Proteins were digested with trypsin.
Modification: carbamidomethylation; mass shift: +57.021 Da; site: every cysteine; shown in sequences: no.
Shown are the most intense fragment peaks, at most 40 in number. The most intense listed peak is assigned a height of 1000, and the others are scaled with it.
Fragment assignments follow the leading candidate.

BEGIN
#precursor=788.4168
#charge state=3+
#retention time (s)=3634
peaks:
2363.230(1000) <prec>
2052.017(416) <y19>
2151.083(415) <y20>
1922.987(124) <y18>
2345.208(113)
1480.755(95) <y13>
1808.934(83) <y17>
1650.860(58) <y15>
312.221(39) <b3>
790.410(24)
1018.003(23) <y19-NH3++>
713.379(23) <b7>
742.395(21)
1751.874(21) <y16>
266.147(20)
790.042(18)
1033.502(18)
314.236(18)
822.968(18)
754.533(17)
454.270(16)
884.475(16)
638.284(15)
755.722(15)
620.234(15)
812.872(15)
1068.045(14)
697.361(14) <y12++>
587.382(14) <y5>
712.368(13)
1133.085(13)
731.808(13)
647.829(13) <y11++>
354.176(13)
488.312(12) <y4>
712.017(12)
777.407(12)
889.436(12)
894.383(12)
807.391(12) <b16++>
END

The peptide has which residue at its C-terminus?
Arginine (R).

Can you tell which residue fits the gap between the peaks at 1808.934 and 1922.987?
The step is 114.053; asparagine (N) has residue mass 114.043 and matches it.

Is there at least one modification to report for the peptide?
No reportable modification.

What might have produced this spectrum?
VLVENGTGISVKDGEDYVSIIR, high, 99%

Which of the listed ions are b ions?
b3, b7 and b16.